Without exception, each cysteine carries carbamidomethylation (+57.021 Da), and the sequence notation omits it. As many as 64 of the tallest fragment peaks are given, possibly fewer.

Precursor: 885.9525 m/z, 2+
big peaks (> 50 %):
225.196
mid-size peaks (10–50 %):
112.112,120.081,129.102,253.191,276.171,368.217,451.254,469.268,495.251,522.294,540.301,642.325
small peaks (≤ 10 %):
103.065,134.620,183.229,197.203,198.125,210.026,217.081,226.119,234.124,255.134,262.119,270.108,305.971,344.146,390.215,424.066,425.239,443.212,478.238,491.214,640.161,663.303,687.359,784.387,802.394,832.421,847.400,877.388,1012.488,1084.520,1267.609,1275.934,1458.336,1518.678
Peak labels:
| m/z | ion |
|---|---|
| 495.251 | y4 |
| 642.325 | y5 +F |
| 1084.520 | y9 |
| 253.191 | b2 +(+26)-LL |
| 368.217 | b3 +D |
| 469.268 | b4 +T |
| 540.301 | b5 +A |
| 687.359 | b6 +F |
| 802.394 | b7 +D |
| 478.238 | y4-NH3 |
| 451.254 | b4-H2O |
| 522.294 | b5-H2O |
| 784.387 | b7-H2O |
| 1012.488 | b9-H2O |
| 112.112 | a1 |
| 225.196 | a2 |
| 217.081 | internal DT |
| 234.124 | internal NF-CO |
| 262.119 | internal NF |
| 276.171 | internal FK |
| 344.146 | internal DLD |
| 390.215 | internal FKN |
| 443.212 | internal DLDV |
| 491.214 | internal FDLD |
| 120.081 | immonium F |
Possible identities:
1. (+26)-LLDTAFDLDVFKNFS | strong, 90%
Modified residues: an acetaldehyde adduct on the N-terminus
Bonds covered: 8 of 14
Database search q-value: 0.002

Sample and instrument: The sample was obtained from Homo sapiens. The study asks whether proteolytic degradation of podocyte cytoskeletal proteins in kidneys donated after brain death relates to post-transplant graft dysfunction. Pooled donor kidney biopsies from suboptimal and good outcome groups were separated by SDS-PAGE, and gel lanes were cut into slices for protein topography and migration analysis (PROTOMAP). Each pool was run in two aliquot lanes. Experimental condition: run type: fraction series; material: kidney cortex biopsy, pooled; fraction: gel slice 07. The proteins underwent trypsin digestion. The instrument used was Q Exactive HF.